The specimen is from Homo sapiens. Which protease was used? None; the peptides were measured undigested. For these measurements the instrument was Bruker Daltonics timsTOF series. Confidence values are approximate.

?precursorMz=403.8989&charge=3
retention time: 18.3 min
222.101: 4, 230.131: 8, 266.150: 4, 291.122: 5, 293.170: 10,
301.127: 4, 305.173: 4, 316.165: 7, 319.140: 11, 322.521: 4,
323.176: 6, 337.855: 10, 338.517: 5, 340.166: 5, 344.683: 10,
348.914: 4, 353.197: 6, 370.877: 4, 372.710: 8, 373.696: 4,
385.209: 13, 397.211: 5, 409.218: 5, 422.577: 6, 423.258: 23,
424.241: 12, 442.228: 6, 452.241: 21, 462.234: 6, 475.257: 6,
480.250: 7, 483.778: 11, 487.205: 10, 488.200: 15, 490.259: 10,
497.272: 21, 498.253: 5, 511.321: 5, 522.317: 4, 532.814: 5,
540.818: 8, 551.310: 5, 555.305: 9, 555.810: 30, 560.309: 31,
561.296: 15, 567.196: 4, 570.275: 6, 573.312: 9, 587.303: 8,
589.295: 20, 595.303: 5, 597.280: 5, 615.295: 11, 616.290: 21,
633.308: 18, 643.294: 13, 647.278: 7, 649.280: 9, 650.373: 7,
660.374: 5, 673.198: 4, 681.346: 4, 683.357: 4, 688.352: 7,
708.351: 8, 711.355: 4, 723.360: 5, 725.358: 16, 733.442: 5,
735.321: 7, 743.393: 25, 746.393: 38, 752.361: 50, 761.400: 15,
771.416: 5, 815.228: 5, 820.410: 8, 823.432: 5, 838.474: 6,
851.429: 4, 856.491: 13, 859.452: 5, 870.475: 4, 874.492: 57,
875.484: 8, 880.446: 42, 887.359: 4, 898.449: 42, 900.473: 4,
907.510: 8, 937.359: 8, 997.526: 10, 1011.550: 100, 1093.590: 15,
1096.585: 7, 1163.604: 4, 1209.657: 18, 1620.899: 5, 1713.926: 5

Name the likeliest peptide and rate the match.
  VVHKWHYKL 0.99

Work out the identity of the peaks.
337.86  y7+++
370.88  y8+++
373.70  y5++
385.21  b6-H2O++
423.26  y3
452.24  internal-HKW
487.21  internal-WHY
551.31  internal-VHKW
555.81  y8++
560.31  y4
589.30  internal-HKWH
615.30  internal-KWHY
650.37  b5
746.39  y5
874.49  y6
875.48  y6 M+1
1011.55  y7
1093.59  y8-NH3